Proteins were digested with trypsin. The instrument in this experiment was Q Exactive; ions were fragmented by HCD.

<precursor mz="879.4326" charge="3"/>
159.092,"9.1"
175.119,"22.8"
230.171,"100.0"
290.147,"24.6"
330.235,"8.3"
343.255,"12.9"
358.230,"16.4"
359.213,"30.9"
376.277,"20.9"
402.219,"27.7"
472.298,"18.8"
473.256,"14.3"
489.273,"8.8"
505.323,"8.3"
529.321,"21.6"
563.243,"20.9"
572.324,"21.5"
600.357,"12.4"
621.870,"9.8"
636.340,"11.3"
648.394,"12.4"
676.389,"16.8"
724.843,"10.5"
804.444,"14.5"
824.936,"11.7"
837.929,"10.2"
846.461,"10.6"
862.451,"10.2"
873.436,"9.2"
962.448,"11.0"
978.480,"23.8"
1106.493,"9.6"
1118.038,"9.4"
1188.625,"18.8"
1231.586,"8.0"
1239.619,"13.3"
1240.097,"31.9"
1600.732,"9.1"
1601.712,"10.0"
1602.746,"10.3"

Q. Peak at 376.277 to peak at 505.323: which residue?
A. For a gap of 129.046, the match is glutamate (E), with residue mass 129.043.

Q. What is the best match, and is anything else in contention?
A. (tmt)-GDAVC(cam)TESGWRPLPSC(cam)EEK(tmt)
Estimated probability: 99%
Next best: none found

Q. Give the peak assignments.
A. [(159.092, "imm W"), (230.171, "whole tag"), (376.277, "y1"), (402.219, "b2"), (473.256, "b3"), (505.323, "y2"), (572.324, "b4"), (724.843, "b11++"), (837.929, "y12++"), (873.436, "parent-H2O+++"), (962.448, "b7"), (978.480, "y6"), (1106.493, "b9"), (1118.038, "y17++"), (1188.625, "y8")]